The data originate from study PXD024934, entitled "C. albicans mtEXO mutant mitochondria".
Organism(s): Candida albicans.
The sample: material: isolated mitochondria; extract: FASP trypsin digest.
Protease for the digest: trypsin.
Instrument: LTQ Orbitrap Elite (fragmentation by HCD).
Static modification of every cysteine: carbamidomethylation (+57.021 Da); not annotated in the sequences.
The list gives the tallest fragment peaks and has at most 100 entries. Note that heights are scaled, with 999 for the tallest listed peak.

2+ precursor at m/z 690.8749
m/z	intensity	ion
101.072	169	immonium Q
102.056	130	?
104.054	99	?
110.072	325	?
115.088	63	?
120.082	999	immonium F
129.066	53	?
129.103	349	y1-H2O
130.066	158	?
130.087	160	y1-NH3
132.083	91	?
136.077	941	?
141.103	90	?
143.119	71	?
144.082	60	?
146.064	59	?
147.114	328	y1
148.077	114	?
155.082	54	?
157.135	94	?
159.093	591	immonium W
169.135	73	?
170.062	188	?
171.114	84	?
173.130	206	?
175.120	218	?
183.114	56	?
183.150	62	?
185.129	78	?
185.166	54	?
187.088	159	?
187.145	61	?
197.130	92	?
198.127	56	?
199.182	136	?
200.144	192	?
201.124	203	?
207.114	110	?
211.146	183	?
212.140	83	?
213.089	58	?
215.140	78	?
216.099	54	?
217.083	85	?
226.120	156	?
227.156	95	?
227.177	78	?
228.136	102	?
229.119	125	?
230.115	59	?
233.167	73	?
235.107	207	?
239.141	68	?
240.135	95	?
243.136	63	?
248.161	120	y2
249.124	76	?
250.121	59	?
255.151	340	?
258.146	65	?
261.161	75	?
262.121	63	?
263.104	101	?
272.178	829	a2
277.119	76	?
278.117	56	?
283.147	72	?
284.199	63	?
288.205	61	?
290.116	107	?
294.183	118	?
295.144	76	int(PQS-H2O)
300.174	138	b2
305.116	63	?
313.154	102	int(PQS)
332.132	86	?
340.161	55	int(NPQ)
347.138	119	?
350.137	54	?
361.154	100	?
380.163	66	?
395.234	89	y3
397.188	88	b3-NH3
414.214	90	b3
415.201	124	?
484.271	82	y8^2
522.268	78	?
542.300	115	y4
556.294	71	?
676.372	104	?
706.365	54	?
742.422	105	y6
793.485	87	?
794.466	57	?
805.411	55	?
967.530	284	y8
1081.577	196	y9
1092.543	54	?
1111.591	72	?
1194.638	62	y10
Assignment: WINPQSLFFTK - 99%
Mods: none
Error: +8.3 ppm
Explained intensity: 37%
Bonds covered: 8 of 10
Protein: Goa1p (GOA1, Q5A672)
Location: 247-257
Organism: Candida albicans
Precursor neutral mass: 1379.735 Da
Order not fixed by the main ion series: P4-Q5, S6-L7